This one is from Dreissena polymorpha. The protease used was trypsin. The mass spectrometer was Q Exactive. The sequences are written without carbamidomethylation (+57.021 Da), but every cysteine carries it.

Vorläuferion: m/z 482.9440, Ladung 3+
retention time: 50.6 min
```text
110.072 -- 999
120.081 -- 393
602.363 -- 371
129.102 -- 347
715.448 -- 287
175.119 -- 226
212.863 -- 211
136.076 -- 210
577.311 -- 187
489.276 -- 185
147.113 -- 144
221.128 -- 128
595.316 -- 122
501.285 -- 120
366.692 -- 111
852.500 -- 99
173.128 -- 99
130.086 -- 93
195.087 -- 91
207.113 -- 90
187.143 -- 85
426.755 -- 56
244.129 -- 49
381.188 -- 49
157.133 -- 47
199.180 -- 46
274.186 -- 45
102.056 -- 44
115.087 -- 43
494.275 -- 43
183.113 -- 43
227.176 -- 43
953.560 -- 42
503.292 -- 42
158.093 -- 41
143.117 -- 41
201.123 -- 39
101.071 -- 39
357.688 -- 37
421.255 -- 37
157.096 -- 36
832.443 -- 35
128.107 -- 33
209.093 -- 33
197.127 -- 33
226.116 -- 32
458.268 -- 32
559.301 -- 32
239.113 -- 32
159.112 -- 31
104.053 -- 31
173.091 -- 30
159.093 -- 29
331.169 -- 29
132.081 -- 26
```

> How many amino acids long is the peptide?
13 residues long.

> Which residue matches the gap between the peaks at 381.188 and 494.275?
The gap comes to 113.087. The residue that fits is leucine or isoleucine (L/I), residue mass 113.084.

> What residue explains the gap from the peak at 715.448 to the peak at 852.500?
Measured gap 137.052 versus residue mass 137.059: a match to histidine (H).

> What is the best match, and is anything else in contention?
HGSVITHLLSQVR (confidence 99%)

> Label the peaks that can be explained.
175.119 (y1); 274.186 (y2); 489.276 (y4); 602.363 (y5); 715.448 (y6); 852.500 (y7); 426.755 (y7^2); 953.560 (y8); 195.087 (b2); 381.188 (b4); 494.275 (b5); 595.316 (b6); 366.692 (b7^2); 158.093 (y1-NH3); 577.311 (b6-H2O); 357.688 (b7-H2O^2); 173.128 (int(LS-CO)); 183.113 (int(LS-H2O)); 199.180 (int(LL-CO)); 201.123 (int(LS)); 226.116 (int(GSV-H2O)); 227.176 (int(LL)); 239.113 (int(TH)); 244.129 (int(GSV)); 101.071 (Imm-Q); 110.072 (Imm-H)

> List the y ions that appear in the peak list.
y1, y2, y4, y5, y6, y7 and y8.